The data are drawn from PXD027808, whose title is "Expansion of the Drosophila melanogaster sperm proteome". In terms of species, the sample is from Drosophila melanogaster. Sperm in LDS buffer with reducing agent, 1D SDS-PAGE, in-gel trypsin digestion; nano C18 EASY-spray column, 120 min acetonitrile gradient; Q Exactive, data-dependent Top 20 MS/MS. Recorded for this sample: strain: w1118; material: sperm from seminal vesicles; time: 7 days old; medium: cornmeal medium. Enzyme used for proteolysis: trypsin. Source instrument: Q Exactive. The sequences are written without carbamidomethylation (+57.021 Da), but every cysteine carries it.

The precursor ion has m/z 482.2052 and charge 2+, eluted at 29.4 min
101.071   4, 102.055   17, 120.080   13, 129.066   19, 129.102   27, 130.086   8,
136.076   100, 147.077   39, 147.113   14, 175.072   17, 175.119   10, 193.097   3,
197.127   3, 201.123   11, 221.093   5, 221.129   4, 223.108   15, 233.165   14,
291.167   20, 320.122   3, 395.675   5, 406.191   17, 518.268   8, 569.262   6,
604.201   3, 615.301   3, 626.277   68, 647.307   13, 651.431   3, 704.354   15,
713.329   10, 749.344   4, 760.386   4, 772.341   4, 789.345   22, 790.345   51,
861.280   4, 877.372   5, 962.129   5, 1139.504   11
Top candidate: SSYGYDGSK
ID confidence: 99%
Modified residues: none | Molecular formula: C41H58N10O17 | Calculated monoisotopic mass: 962.3981 Da | Precursor error: -2.4 ppm | Intensity explained: 57% | From protein: RING-type E3 ubiquitin transferase (Kpc1, Q9VFC4) | Observed mass: 962.396 Da | Order not shown by the fragments: G7-S8
Fragment matches: 147.11 y1, 291.17 y3, 406.19 y4, 569.26 y5, 626.28 y6, 789.35 y7, 175.07 b2, 129.10 y1-18, 130.09 y1-17, 320.12 b3-18, 147.08 a2, 193.10 internal-YG-28, 221.09 internal-YG, 136.08 imm(Y)